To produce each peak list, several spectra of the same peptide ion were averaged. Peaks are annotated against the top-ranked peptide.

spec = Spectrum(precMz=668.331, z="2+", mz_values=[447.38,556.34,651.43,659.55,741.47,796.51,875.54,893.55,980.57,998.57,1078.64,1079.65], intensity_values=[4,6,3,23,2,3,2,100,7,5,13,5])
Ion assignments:
796.51,y6
893.55,y7 +P
447.38,y7²⁺
1078.64,y9 +GK
998.57,b9
875.54,y7-H2O
651.43,b6-H2O
980.57,b9-H2O
659.55,precursor-H2O²⁺
1079.65,y9 13C
Sequences that fit:
1) EQGKPETLDYR, 90%
Theoretical neutral mass: 1334.6466 Da

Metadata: Organism: Zea mays. Precursor fragmentation: HCD. Expect fragment mass errors of up to 0.5 m/z.